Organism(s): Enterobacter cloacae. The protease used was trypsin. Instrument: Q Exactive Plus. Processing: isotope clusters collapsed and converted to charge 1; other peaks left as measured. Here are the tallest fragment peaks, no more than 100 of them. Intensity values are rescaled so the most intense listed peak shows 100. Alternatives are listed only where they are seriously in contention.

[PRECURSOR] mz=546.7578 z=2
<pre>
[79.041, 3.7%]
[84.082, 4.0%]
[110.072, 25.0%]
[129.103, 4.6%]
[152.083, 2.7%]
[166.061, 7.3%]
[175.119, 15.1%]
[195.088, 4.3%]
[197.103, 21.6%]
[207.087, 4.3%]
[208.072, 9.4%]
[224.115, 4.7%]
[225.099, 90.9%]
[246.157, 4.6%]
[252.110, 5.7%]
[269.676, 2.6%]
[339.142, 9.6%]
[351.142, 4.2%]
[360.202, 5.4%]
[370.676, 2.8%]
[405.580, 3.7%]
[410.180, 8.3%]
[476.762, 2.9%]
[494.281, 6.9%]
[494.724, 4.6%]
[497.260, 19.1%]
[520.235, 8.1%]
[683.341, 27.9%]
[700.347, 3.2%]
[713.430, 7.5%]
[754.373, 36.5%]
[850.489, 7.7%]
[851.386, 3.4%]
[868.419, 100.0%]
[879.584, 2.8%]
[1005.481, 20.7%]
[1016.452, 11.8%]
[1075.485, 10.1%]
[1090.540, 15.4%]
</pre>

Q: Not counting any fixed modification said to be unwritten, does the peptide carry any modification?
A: None.

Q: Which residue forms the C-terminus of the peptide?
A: Residue: arginine (R).

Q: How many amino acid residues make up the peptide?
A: A total of 9 residues.

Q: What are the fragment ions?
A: 110.072 immonium H; 175.119 y1; 197.103 a2; 207.087 b2-18; 224.115 int(HN-28); 225.099 b2; 246.157 y2; 252.110 int(HN); 339.142 b3; 360.202 y3; 410.180 b4; 497.260 y4; 683.341 y5; 754.373 y6; 851.386 y7-17; 868.419 y7; 1005.481 y8

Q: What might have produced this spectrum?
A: SHNAWHNAR
Posterior probability: 99%

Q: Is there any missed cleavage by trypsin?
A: It has none.

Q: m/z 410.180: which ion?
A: m/z: 410.180 | Ion: b4 | Description: the first 4 residues (SHNA), charge 1+